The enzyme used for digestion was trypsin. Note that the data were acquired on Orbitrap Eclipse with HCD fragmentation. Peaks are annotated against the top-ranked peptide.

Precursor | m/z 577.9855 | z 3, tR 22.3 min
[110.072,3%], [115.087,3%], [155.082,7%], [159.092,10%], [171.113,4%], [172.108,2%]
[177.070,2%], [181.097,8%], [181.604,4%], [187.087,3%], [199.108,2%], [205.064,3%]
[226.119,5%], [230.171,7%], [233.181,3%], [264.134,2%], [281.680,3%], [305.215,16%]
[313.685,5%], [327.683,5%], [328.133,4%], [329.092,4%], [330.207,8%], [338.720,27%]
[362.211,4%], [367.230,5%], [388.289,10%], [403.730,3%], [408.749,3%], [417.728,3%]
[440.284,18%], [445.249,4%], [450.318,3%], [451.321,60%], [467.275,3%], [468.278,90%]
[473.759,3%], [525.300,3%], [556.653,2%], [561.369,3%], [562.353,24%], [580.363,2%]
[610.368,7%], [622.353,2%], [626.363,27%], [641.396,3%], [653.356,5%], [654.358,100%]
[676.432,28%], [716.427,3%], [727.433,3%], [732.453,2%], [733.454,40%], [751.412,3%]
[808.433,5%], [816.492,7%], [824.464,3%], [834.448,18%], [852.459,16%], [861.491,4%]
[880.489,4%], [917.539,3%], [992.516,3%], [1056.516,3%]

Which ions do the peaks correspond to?
451.321 = y1; 676.432 = y3; 338.720 = y3^2+; 733.454 = y4; 367.230 = y4^2+; 880.489 = y5; 468.278 = b1; 654.358 = b2; 751.412 = b3; 852.459 = b4; 1056.516 = b6; 561.369 = y2-H2O; 562.353 = y2-NH3; 281.680 = y2-NH3^2+; 330.207 = y3-NH3^2+; 716.427 = y4-NH3; 816.492 = y5-CH4SO; 917.539 = y6-CH4SO; 834.448 = b4-H2O; 992.516 = b6-CH4SO; 440.284 = a1; 626.363 = a2; 824.464 = a4; 556.653 = parent-CH4SO^3+; 155.082 = internal GP; 171.113 = internal PT-CO; 177.070 = internal M(ox)G-CO; 181.097 = internal PT-H2O; 199.108 = internal PT; 205.064 = internal M(ox)G; 226.119 = internal PQ; 159.092 = immonium W; 305.215 = tag ion

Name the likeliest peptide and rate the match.
(tmtpro)-YWPTM(ox)GPQK(tmtpro)
Certainty: 99%

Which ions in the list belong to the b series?
b1, b2, b3, b4 and b6.

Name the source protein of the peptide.
Beta-galactosidase (Glb1, P23780), residues 593 to 601.

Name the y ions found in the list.
y1, y3, y4 and y5.